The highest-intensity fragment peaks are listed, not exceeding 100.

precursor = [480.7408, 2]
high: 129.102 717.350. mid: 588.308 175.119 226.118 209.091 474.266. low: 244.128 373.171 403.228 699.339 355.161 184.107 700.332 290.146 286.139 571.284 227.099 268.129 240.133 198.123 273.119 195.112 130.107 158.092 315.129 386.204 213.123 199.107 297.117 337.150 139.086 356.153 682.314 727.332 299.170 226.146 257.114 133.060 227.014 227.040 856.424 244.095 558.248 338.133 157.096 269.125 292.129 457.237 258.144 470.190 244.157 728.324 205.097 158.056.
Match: DKENAIDR (uncertain, 50%) / DKENALDR (uncertain, 50%)
Leucine and isoleucine cannot be told apart here.
Ion assignments (best match):
y1-NH3 158.092
y1 175.119
b2-H2O 226.118
b2-NH3 227.099
internal-KE-H2O 240.133
b2 244.128
internal-KE 258.144
y2-NH3 273.119
y2 290.146
internal-ENA-H2O 297.117
internal-NAI 299.170
internal-ENA 315.129
b3-H2O 355.161
b3 373.171
y3-NH3 386.204
y3 403.228
y4-NH3 457.237
b4-NH3 470.190
y4 474.266
b5 558.248
y5-NH3 571.284
y5 588.308
y6-H2O 699.339
y6 717.350

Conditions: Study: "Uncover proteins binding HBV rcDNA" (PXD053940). The sample material stems from Homo sapiens. Host proteins taking part in repair of hepatitis B virus relaxed circular DNA into cccDNA were sought with an in vitro repair system. Streptavidin beads carrying biotinylated HBV rcDNA, or beads without rcDNA as control, were incubated with HepG2-NTCP-K7 cell extract, and the bound proteins were identified by mass spectrometry. The sample: strain: HepG2-NTCP-K7; material: cell extract; time: 5 min; extract: streptavidin bead pull-down, urea elution. Digestion protease: trypsin. MS/MS on Orbitrap Exploris 480, fragmentation by HCD.